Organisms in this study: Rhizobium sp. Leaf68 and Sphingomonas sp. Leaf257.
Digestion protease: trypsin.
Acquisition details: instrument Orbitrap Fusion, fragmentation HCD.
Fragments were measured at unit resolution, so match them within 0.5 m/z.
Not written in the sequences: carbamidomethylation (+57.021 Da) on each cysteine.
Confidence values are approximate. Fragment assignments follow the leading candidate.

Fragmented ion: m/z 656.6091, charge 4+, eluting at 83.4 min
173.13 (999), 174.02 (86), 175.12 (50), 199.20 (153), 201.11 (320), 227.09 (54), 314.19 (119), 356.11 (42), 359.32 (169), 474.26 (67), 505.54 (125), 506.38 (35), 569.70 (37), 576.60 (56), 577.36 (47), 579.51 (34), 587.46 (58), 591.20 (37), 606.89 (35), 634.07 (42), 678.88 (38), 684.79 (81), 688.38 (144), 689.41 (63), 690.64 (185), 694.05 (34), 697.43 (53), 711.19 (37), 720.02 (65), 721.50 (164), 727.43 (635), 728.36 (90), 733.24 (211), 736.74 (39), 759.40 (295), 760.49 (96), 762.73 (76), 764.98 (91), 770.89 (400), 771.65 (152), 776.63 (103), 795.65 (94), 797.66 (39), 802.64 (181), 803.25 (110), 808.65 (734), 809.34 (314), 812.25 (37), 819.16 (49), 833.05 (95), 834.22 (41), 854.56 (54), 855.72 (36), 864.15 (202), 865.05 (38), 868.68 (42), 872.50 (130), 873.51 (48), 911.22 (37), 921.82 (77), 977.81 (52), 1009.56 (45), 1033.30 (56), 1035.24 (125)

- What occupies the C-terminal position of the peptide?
  Arginine, symbol R.

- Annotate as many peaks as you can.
  a2 = 173.13; b2 = 201.11; b3 = 314.19; y3 = 359.32; y4 = 474.26; y9++ = 505.54; y5 = 587.46; y11++ = 634.07; y6 = 688.38; y6 M+1 = 689.41; y17+++ = 690.64; y18+++ = 733.24; y7 = 759.40; y7 M+1 = 760.49; y19+++ = 770.89; y13++ = 795.65; y8-H2O = 854.56; y8-H2O M+1 = 855.72; y14++ = 864.15; y8 = 872.50; y8 M+1 = 873.51; y9 = 1009.56; y17++ = 1035.24

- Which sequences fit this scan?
  1) SILLQNLDHHWKEHLATLDALR: 99%